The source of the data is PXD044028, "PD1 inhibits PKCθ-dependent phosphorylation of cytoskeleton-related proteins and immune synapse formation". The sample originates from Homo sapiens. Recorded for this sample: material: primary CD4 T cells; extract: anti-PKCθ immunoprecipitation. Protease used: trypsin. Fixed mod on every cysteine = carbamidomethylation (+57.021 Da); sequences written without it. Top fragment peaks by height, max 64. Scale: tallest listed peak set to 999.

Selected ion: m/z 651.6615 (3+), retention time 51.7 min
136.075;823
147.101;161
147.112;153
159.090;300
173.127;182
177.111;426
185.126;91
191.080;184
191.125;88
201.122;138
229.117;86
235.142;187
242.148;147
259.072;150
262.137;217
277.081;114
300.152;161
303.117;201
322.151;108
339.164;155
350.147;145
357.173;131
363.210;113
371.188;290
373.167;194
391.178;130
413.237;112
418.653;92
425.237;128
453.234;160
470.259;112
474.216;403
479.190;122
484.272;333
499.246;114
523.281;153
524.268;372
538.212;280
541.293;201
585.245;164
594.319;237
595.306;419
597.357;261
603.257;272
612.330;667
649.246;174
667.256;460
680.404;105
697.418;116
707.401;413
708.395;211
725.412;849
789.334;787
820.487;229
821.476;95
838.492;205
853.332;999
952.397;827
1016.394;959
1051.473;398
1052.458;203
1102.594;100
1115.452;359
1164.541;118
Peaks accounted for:
136.075 Imm-Y
147.112 y(1)
159.090 Imm-W
185.126 internal LA
201.122 internal LD-CO
229.117 internal LD
242.148 b(2)
259.072 internal EM(ox)-H2O
262.137 y(2)
277.081 internal EM(ox)
300.152 internal DLA
322.151 internal YW-CO
339.164 b(3)-H2O
350.147 internal YW
357.173 b(3)
371.188 internal DLAA
373.167 y(3)-H2O
391.178 y(3)
413.237 internal LDLA
418.653 y(6)-NH3²⁺
453.234 b(4)-NH3
470.259 b(4)
474.216 y(4)-CH4SO
479.190 internal YWE
523.281 b(5)-H2O
524.268 b(5)-NH3
538.212 y(4)
541.293 b(5)
594.319 b(6)-H2O
595.306 b(6)-NH3
603.257 y(5)-CH4SO
612.330 b(6)
649.246 y(5)-H2O
667.256 y(5)
697.418 a(7)
707.401 b(7)-H2O
725.412 b(7)
789.334 y(6)-CH4SO
820.487 b(8)-H2O
821.476 b(8)-NH3
838.492 b(8)
853.332 y(6)
952.397 y(7)-CH4SO
1016.394 y(7)
1115.452 y(8)
1164.541 y(9)-CH4SO
Plausible peptides: {"QLDLAALIVYWEM(ox)EDK": "firm"}
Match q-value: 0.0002
Protein's organism: Homo sapiens
Neutral mass: 1951.963 Da